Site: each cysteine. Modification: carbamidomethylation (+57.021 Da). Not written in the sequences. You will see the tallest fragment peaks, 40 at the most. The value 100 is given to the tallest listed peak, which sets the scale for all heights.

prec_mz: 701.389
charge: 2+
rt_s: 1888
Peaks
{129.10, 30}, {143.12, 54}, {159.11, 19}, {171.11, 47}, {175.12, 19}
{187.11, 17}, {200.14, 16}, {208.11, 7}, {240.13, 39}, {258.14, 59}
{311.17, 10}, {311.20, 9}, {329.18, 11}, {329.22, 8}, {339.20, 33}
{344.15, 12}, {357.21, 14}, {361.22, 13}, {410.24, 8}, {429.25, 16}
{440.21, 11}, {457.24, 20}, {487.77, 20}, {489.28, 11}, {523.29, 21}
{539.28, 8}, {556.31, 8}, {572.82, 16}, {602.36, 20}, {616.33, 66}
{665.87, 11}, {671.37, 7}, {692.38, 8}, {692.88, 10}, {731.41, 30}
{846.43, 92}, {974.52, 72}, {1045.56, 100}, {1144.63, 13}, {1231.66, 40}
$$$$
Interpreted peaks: 1045.56 [y9]; 846.43 [y7]; 974.52 [y8]; 616.33 [y11++]; 258.14 [b3]; 143.12 [a2]; 171.11 [b2]; 1231.66 [y11]; 240.13 [b3-H2O]; 339.20 [b4-H2O]; 731.41 [y6]; 523.29 [y9++]; 487.77 [y8++]; 602.36 [y5]; 175.12 [y1]; 159.11 [VS-CO internal]; 187.11 [VS internal]; 572.82 [y10++]; 200.14 [AK internal]; 357.21 [b4]; 1144.63 [y10]; 361.22 [y3]; 329.18 [LQS internal]; 489.28 [y4]; 665.87 [y12++]; 311.17 [LQS-H2O internal]; 692.88 [p-NH3++]; 329.22 [a4]; 692.38 [p-H2O++]; 410.24 [b5-H2O]; 671.37 [b7]
Leading candidate: AVSVAKDELQSVR
Certainty: confident
Modified residues: none
Molecular formula: C59H104N18O21
Matched intensity: 88%
Cleavages seen: 11 of 12
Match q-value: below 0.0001
Protein: Ribosome-recycling factor (frr, A0A9R0NTW1)
Residues: 16-28
Measured neutral mass: 1400.763 Da
Stretches of unproven order: S11-V12

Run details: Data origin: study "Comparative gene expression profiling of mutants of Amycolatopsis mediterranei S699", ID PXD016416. Taxon: Amycolatopsis mediterranei S699. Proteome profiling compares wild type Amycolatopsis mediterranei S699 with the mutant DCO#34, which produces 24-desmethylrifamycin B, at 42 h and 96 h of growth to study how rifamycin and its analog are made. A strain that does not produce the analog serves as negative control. The sample was digested using trypsin. The instrument used was Q Exactive.